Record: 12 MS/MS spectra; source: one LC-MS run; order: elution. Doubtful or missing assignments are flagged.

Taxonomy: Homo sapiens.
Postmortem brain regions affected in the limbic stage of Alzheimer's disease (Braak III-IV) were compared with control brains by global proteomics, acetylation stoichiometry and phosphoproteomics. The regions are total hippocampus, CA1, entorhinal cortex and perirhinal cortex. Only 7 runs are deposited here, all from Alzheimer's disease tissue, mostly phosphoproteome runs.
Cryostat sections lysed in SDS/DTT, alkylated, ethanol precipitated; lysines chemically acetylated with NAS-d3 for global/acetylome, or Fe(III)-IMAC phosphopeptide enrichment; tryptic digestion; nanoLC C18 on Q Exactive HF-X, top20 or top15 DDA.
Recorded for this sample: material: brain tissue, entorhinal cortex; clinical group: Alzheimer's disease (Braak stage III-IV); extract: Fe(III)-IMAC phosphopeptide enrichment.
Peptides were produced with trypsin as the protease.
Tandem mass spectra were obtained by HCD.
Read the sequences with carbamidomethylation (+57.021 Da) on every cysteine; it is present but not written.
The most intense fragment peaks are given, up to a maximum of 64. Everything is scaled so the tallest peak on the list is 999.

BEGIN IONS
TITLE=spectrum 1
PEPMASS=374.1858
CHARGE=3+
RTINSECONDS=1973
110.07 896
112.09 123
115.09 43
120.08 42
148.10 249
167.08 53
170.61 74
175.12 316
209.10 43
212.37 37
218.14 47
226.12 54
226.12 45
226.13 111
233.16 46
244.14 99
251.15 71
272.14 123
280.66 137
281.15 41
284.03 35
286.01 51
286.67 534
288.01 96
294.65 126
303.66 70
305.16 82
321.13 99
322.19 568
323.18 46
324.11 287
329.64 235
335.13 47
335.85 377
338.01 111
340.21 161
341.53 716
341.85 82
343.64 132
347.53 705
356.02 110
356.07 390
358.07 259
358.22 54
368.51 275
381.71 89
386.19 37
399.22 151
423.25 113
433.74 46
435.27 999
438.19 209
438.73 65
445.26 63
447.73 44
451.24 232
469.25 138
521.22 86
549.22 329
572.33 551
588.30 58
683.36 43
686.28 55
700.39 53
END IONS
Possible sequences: {"RS[Phospho]PQHLFR": "99%"}
Modified residues: phosphorylation on S2
Calculated mass: 1119.5339 Da
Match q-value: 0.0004
Organism: Homo sapiens
Marked peaks: immonium H = 110.07 | immonium R-NH3 = 112.09 | immonium F = 120.08 | y1 = 175.12 | y3²⁺ = 218.14 | internal PQ = 226.12 | b4-H3PO4²⁺ = 226.12 | b2-H3PO4 = 226.13 | internal HL = 251.15 | y4²⁺ = 286.67 | b5-H3PO4²⁺ = 294.65 | y2-NH3 = 305.16 | y2 = 322.19 | b3-H3PO4 = 323.18 | b2 = 324.11 | b5-NH3²⁺ = 335.13 | prec-H3PO4³⁺ = 341.53 | b5²⁺ = 343.64 | prec-NH3³⁺ = 368.51 | y6²⁺ = 399.22 | y7-H3PO4²⁺ = 433.74 | y3 = 435.27 | b4-H3PO4 = 451.24 | a4 = 521.22 | b4 = 549.22 | y4 = 572.33 | b5-H3PO4 = 588.30 | y5-NH3 = 683.36 | b5 = 686.28 | y5 = 700.39

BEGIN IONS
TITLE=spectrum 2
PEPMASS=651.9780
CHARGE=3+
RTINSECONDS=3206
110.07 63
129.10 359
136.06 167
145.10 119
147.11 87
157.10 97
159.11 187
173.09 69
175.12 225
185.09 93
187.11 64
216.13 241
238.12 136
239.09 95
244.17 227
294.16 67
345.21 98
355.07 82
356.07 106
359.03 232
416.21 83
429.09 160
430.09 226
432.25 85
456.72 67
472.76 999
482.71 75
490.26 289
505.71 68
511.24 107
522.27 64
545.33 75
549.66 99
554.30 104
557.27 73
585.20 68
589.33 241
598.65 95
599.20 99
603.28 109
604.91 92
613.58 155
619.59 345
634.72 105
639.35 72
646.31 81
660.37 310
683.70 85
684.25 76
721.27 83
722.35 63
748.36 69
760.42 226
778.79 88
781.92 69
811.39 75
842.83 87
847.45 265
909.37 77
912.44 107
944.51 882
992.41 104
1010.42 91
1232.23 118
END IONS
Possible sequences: {"SKS[Phospho]PASVN[Deamidated]GTPSSQLSTPK": "90%"}
Modified residues: phosphorylation on S3 and deamidation on N8
Calculated mass: 1952.9092 Da
Organism: Homo sapiens
Marked peaks: y1-H2O = 129.10 | y1 = 147.11 | internal PS-CO = 157.10 | internal SV-CO = 159.11 | internal PS = 185.09 | internal SV = 187.11 | b2 = 216.13 | y2 = 244.17 | y3 = 345.21 | internal SSQL = 416.21 | y4 = 432.25 | b10-H3PO4²⁺ = 456.72 | y9²⁺ = 472.76 | b10²⁺ = 505.71 | y5 = 545.33 | b7-H3PO4 = 639.35 | prec-NH3³⁺ = 646.31 | y7 = 760.42 | b9-H3PO4 = 811.39 | y8 = 847.45 | b9 = 909.37 | b10-H3PO4 = 912.44 | y9 = 944.51 | b10-H2O = 992.41 | b10 = 1010.42

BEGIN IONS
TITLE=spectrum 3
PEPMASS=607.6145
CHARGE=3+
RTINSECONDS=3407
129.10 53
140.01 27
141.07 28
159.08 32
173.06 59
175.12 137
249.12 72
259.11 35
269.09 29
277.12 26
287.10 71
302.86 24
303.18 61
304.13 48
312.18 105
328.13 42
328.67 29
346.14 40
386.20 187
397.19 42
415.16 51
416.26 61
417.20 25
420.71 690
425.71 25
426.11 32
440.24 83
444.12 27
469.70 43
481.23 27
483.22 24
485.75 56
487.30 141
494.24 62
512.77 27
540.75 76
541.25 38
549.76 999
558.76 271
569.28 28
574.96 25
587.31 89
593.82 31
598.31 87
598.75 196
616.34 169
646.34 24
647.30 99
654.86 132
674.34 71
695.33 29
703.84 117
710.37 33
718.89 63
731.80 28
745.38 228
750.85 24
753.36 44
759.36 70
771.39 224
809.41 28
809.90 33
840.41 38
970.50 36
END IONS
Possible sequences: {"N[Deamidated]GNQLRS[Phospho]PQEEALQR": "90%"}
Modified residues: deamidation on N1 and phosphorylation on S7
Calculated mass: 1819.8214 Da
Organism: Homo sapiens
Marked peaks: b2 = 173.06 | y1 = 175.12 | b3-H2O = 269.09 | b3 = 287.10 | y2 = 303.18 | b4 = 415.16 | y3 = 416.26 | b8-H3PO4²⁺ = 425.71 | y8²⁺ = 485.75 | y4 = 487.30 | prec-H3PO4³⁺ = 574.96 | y10-H3PO4²⁺ = 598.31 | y5 = 616.34 | y10²⁺ = 647.30 | y11-H3PO4²⁺ = 654.86 | y11-NH3²⁺ = 695.33 | y11²⁺ = 703.84 | y12-H3PO4²⁺ = 718.89 | y6 = 745.38 | b7-H3PO4 = 753.36 | y12-NH3²⁺ = 759.36 | y8 = 970.50

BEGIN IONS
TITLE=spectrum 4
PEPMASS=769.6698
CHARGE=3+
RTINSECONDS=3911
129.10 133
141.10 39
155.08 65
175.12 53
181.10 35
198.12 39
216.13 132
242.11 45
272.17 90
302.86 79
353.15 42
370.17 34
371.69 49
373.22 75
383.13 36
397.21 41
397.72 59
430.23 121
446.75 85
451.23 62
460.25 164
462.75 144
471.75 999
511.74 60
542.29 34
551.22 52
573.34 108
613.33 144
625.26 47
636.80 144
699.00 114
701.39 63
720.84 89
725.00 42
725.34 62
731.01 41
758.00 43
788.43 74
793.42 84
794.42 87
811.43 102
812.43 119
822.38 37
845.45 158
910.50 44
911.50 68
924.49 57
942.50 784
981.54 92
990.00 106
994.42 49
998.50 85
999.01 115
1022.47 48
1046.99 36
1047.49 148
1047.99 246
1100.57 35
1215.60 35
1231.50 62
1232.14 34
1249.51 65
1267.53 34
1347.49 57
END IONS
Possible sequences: {"SKS[Phospho]PASTS[Phospho]SVN[Deamidated]GTPGSQLSTPR": "90%"}
Modified residues: phosphorylation on S3, phosphorylation on S8 and deamidation on N11
Calculated mass: 2305.9829 Da
Organism: Homo sapiens
Marked peaks: internal PG = 155.08 | y1 = 175.12 | b2-H2O = 198.12 | b2 = 216.13 | internal PGS = 242.11 | y2 = 272.17 | internal PGSQ = 370.17 | y3 = 373.22 | b3 = 383.13 | internal QLST = 430.23 | y4 = 460.25 | y9-H2O²⁺ = 462.75 | y9²⁺ = 471.75 | b5 = 551.22 | y5 = 573.34 | y6 = 701.39 | y7 = 788.43 | y8 = 845.45 | y9-H2O = 924.49 | y9 = 942.50 | b10-H3PO4 = 994.42 | y11 = 1100.57 | y12 = 1215.60 | b13-H3PO4 = 1267.53 | b13-H2O = 1347.49

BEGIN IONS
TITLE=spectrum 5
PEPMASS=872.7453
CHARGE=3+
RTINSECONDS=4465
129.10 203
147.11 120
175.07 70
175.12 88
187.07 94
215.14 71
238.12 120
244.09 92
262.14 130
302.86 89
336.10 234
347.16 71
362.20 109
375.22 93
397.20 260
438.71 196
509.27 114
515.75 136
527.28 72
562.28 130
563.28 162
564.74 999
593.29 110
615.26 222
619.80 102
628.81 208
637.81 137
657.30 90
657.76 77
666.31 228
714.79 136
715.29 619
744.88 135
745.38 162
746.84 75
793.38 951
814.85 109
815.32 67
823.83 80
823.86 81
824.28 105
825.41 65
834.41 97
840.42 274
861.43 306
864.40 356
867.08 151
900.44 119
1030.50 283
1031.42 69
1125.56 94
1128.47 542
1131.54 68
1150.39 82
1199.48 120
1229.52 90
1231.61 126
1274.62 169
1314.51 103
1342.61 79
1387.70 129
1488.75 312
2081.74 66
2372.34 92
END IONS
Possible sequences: {"KSGTSTPTTPGSTAITPGT[Phospho]PPSYSSR": "90%"}
Modified residues: phosphorylation on T19
Calculated mass: 2615.2116 Da
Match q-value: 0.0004
Organism: Homo sapiens
Marked peaks: internal SS = 175.07 | y1 = 175.12 | internal IT = 215.14 | internal PGT[Phospho] = 336.10 | internal GTST = 347.16 | y7²⁺ = 397.20 | y8-H3PO4²⁺ = 438.71 | y10-H3PO4²⁺ = 515.75 | internal PGSTAI = 527.28 | b6 = 562.28 | y10²⁺ = 564.74 | b13-H2O²⁺ = 593.29 | y11²⁺ = 615.26 | b14-H2O²⁺ = 628.81 | b14²⁺ = 637.81 | b16²⁺ = 744.88 | b16²⁺ isotope = 745.38 | y7 = 793.38 | b9 = 861.43 | prec-NH3³⁺ = 867.08 | y10-H3PO4 = 1030.50 | y9 = 1031.42 | y10 = 1128.47 | y11-H3PO4 = 1131.54 | y11 = 1229.52 | b14 = 1274.62 | y12 = 1342.61 | b15 = 1387.70 | b16 = 1488.75

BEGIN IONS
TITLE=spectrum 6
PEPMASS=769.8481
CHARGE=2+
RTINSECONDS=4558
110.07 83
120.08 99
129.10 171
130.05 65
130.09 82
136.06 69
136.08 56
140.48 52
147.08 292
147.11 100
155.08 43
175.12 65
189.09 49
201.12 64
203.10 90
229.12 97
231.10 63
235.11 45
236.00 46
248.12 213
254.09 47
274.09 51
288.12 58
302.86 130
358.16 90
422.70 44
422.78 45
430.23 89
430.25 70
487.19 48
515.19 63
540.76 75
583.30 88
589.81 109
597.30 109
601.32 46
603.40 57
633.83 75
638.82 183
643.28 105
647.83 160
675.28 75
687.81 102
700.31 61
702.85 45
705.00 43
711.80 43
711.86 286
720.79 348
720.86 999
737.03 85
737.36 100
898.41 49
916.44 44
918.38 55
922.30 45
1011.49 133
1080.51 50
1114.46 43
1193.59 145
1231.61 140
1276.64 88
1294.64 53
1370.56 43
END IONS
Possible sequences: {"FDDHKGPTIS[Phospho]LTQ": "99%"}
Modified residues: phosphorylation on S10
Calculated mass: 1537.6814 Da
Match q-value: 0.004
Organism: Homo sapiens
Marked peaks: immonium H = 110.07 | immonium F = 120.08 | y1-NH3 = 130.05 | y1 = 147.08 | internal GP = 155.08 | y2-NH3 = 231.10 | a2 = 235.11 | y2 = 248.12 | y4-H3PO4 = 430.23 | a4 = 487.19 | b4 = 515.19 | b10-H3PO4²⁺ = 540.76 | y11-H3PO4²⁺ = 589.81 | b11-H3PO4²⁺ = 597.30 | b5 = 643.28 | b12-H3PO4²⁺ = 647.83 | b12-H2O²⁺ = 687.81 | b6 = 700.31 | prec-H3PO4²⁺ = 720.86 | b8 = 898.41 | b9 = 1011.49 | b10-H3PO4 = 1080.51 | b11-H3PO4 = 1193.59 | b12-H3PO4 = 1294.64

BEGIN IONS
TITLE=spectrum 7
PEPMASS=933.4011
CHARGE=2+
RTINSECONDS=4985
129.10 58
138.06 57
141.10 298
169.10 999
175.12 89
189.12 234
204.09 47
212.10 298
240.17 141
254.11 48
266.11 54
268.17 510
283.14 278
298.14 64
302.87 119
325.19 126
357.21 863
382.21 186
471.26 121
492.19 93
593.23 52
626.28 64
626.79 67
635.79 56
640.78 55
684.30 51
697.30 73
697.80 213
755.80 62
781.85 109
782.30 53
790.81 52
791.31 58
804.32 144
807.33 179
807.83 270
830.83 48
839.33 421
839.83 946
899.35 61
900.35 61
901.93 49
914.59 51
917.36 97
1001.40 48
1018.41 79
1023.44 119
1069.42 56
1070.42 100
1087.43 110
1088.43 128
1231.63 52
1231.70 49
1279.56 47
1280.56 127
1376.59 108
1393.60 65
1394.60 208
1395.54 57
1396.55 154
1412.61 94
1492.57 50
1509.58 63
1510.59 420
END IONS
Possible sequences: {"EAAGGNDSSGATS[Phospho]PINPAVA": "90%"}
Modified residues: phosphorylation on S13
Calculated mass: 1864.7840 Da
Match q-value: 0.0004
Organism: Homo sapiens
Marked peaks: y2 = 189.12 | b3-H2O = 254.11 | y4 = 357.21 | y5 = 471.26 | b11-H2O = 899.35 | b11-H2O isotope = 900.35 | b11 = 917.36 | b12 = 1018.41 | b13-H3PO4 = 1087.43 | b13-H3PO4 isotope = 1088.43 | b15 = 1395.54 | b16-NH3 = 1492.57 | b16 = 1509.58

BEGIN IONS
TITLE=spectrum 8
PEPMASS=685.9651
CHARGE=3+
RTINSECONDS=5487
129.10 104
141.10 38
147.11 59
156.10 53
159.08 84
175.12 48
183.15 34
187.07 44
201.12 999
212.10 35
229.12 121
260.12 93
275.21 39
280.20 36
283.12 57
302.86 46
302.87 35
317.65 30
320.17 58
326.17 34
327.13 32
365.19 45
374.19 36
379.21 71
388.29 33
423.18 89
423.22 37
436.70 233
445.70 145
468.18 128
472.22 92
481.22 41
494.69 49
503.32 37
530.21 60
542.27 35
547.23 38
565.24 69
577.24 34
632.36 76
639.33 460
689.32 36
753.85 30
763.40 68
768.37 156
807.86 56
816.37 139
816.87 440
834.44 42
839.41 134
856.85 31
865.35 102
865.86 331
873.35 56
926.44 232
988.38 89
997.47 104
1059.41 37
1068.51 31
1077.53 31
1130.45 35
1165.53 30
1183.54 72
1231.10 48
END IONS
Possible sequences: {"HSSSS[Phospho]PPIDAASAEPYGFR": "70%", "HSSS[Phospho]SPPIDAASAEPYGFR": "15%", "HS[Phospho]SSSPPIDAASAEPYGFR": "10%", "HSS[Phospho]SSPPIDAASAEPYGFR": "5%"}
Too few site-determining ions to place the modification firmly.
Organism: Homo sapiens
Marked peaks (first sequence): y1 = 175.12 | b6-H3PO4²⁺ = 283.12 | y5²⁺ = 320.17 | internal PID = 326.17 | y3 = 379.21 | internal PPID = 423.22 | b9-H3PO4²⁺ = 445.70 | b5-H3PO4 = 468.18 | b10-H3PO4²⁺ = 481.22 | b9²⁺ = 494.69 | b10²⁺ = 530.21 | y4 = 542.27 | b6-H3PO4 = 565.24 | y5 = 639.33 | y6 = 768.37 | y7 = 839.41 | b8 = 873.35 | y8 = 926.44 | b9 = 988.38 | y9 = 997.47 | b10 = 1059.41 | y10 = 1068.51 | b11 = 1130.45 | y11-H2O = 1165.53 | y11 = 1183.54

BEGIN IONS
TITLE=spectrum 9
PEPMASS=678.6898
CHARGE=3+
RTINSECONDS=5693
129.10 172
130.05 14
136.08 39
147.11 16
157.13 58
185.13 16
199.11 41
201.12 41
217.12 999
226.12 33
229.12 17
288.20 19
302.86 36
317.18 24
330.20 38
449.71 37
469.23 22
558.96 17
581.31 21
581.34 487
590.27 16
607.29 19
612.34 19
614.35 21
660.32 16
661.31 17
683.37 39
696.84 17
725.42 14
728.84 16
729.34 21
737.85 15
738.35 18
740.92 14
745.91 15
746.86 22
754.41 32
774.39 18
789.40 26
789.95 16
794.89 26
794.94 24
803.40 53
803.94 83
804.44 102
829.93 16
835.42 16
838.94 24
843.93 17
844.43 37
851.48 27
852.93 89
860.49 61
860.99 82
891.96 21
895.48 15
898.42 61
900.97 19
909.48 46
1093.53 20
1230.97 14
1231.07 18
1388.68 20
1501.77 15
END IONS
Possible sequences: {"STKPSLS[Phospho]PSKPQSSLVIPT": "75%", "STKPSLSPS[Phospho]KPQSSLVIPT": "10%", "other": "15%"}
Too few site-determining ions to place the modification firmly.
Organism: Homo sapiens
Marked peaks (first sequence): y2-H2O = 199.11 | internal SL = 201.12 | y2 = 217.12 | internal PQ = 226.12 | b3 = 317.18 | y3 = 330.20 | internal PQSSLV = 612.34 | b6 = 614.35 | b7-H3PO4 = 683.37 | b14-H2O²⁺ = 737.85 | b14-H2O²⁺ isotope = 738.35 | b14²⁺ = 746.86 | b15-H3PO4²⁺ = 754.41 | b15²⁺ = 803.40 | b16-H3PO4²⁺ = 803.94 | b16-H3PO4²⁺ isotope = 804.44 | b16-H2O²⁺ = 843.93 | b16²⁺ = 852.93 | b17-H3PO4²⁺ = 860.49 | b17-H3PO4²⁺ isotope = 860.99 | b17²⁺ = 909.48 | b10 = 1093.53

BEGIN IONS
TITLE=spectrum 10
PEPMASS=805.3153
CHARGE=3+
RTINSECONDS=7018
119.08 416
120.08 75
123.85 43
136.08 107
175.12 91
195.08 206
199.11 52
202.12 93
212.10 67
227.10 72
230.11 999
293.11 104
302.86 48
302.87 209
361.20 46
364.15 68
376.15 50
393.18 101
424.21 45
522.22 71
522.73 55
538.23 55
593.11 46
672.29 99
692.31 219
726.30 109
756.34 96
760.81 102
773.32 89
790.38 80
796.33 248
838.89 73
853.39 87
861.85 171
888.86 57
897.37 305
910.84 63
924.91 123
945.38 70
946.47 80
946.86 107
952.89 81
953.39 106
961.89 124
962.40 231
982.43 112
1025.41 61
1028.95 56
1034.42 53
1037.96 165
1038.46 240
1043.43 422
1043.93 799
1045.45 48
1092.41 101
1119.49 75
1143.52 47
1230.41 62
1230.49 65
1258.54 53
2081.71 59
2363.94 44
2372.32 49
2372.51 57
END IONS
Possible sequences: {"TQYEAMAS[Phospho]SNMHEAEEWYR via the M+1 peak": "95%", "TQYEAMASS[Phospho]NMHEAEEWYR via the M+1 peak": "5%"}
Too few site-determining ions to place the modification firmly.
Modified residues: phosphorylation on S8
Calculated mass: 2411.9188 Da
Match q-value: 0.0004
Organism: Homo sapiens
Marked peaks (first sequence): immonium Y = 136.08 | y1 = 175.12 | a2 = 202.12 | b2-H2O = 212.10 | b2 = 230.11 | internal YE = 293.11 | internal YEA = 364.15 | b3-NH3 = 376.15 | b3 = 393.18 | b4 = 522.22 | y11²⁺ = 726.30 | y12-H3PO4²⁺ = 760.81 | y13-H3PO4²⁺ = 796.33 | y6 = 853.39 | y14-H3PO4²⁺ = 861.85 | y15-H3PO4²⁺ = 897.37 | y14²⁺ = 910.84 | y16-H3PO4²⁺ = 961.89 | y16-H3PO4²⁺ isotope = 962.40 | y7 = 982.43 | y17-H3PO4²⁺ = 1043.43 | y17-H3PO4²⁺ isotope = 1043.93 | y17²⁺ = 1092.41 | y8 = 1119.49

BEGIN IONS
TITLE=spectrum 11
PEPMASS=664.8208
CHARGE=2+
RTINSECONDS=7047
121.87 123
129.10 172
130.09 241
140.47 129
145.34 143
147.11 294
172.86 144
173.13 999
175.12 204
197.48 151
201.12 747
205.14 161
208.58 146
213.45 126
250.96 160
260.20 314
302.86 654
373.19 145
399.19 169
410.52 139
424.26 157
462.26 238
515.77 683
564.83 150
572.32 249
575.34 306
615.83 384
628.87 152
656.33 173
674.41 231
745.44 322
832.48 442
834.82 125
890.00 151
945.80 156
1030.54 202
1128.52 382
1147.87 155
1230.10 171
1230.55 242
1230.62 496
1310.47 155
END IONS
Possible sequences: {"SLS[Phospho]ESAVLDSIK": "98%"}
Modified residues: phosphorylation on S3
Calculated mass: 1327.6272 Da
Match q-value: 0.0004
Organism: Homo sapiens
Marked peaks: y1-H2O = 129.10 | y1-NH3 = 130.09 | y1 = 147.11 | a2 = 173.13 | b2 = 201.12 | y2 = 260.20 | b4-H3PO4 = 399.19 | y4 = 462.26 | y10-H3PO4²⁺ = 515.77 | y11-H3PO4²⁺ = 572.32 | y5 = 575.34 | prec-H3PO4²⁺ = 615.83 | b7-H3PO4 = 656.33 | y6 = 674.41 | y7 = 745.44 | y8 = 832.48 | y10-H3PO4 = 1030.54 | y10 = 1128.52

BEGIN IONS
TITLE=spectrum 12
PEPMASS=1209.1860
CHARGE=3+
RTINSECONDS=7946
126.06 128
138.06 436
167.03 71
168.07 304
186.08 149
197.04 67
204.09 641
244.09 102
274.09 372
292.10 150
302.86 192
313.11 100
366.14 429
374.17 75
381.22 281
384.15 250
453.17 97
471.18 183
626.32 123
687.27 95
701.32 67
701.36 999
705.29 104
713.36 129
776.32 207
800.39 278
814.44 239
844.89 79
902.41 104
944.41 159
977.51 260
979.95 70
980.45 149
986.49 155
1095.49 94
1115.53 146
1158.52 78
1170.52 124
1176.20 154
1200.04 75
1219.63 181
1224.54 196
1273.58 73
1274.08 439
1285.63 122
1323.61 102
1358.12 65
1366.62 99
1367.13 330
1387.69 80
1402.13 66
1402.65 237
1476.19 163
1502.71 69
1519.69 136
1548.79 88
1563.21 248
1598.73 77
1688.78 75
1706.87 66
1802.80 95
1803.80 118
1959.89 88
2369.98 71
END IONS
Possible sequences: {"S[Phospho]SSSASSFASVVEETEGVDGEDTGLESVSSSGTPHK via the M+2 peak": "25%", "SSSSAS[Phospho]SFASVVEETEGVDGEDTGLESVSSSGTPHK via the M+2 peak": "20%", "SSS[Phospho]SASSFASVVEETEGVDGEDTGLESVSSSGTPHK via the M+2 peak": "10%", "SSSS[Phospho]ASSFASVVEETEGVDGEDTGLESVSSSGTPHK via the M+2 peak": "10%", "other": "35%"}
Too few site-determining ions to place the modification firmly.
Marked peaks (first sequence): b3-H3PO4 = 244.09 | y3 = 381.22 | y6 = 626.32 | y7 = 713.36 | y8 = 800.39 | y20²⁺ = 979.95 | y20²⁺ isotope = 980.45 | y10 = 986.49 | y11 = 1115.53 | y25²⁺ = 1273.58 | y25²⁺ isotope = 1274.08 | y13 = 1285.63 | y27-NH3²⁺ = 1358.12 | y27²⁺ = 1366.62 | y27²⁺ isotope = 1367.13 | y28²⁺ = 1402.13 | y28²⁺ isotope = 1402.65 | y18 = 1802.80 | y18 isotope = 1803.80